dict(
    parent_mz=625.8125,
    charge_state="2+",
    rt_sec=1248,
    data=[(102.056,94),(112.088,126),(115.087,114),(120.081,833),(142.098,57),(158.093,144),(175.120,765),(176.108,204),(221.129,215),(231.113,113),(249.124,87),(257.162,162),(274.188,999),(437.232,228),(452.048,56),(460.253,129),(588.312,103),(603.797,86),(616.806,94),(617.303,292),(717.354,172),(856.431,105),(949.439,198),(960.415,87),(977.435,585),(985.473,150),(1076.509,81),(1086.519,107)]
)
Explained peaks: y_1 175.120, y_2 274.188, y_4 460.253, y_5 588.312, y_6 717.354, y_7²⁺ 437.232, b_2 249.124, b_8 977.435, b_9 1076.509, y_1-NH3 158.093, y_2-NH3 257.162, y_7-NH3 856.431, y_8-NH3 985.473, y_9-NH3 1086.519, b_2-H2O 231.113, b_8-NH3 960.415, a_2 221.129, a_8 949.439, parent-H2O²⁺ 616.806, parent-NH3²⁺ 617.303, immonium E 102.056, immonium R-NH3 112.088, immonium F 120.081
Candidates: {"FTEREQGEVR": "99%"}
Modifications: none; Formula: C52H83N17O19; Monoisotopic mass: 1249.6051 Da; Error: +4.3 ppm; Backbone bonds with an ion: 7 of 9; Protein match: Ubiquitin carboxyl-terminal hydrolase isozyme L1 (UCHL1, Q9GM50); Position in protein: 204-213; Neutral mass: 1249.610 Da; Specificity: one end was not made by the enzyme; Residues the ladder does not order: F1-T2, G7-E8

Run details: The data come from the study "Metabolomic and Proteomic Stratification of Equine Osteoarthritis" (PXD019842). Taxon: Equus caballus. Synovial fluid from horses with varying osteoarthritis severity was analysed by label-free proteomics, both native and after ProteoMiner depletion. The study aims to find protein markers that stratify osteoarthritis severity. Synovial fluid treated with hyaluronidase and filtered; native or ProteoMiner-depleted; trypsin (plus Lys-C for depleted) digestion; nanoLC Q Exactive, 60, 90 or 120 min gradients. Sample details: material: synovial fluid; extract: ProteoMiner depleted. enzyme=trypsin. Instrument: Q Exactive.